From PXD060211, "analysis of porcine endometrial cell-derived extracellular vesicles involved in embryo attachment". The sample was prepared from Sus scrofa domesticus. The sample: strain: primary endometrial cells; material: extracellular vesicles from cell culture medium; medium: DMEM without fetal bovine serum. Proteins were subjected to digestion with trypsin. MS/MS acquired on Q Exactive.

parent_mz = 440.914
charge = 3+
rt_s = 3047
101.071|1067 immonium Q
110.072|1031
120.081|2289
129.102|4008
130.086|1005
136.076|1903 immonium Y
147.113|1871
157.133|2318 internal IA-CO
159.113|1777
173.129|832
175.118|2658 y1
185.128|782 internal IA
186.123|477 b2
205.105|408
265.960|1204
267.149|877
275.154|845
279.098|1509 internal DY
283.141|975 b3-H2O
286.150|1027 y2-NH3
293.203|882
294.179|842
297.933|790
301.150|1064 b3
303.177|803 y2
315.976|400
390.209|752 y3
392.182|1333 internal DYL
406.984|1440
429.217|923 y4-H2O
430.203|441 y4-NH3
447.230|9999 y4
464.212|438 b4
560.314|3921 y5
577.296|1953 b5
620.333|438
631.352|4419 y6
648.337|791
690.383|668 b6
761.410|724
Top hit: GKDYLIALGSQR (confidence 0.99)
Molecular formula: C58H97N17O18; Cleavages seen: 10 of 11; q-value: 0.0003; Precursor neutral mass: 1319.720 Da; Residues whose order the peaks leave open: G1-K2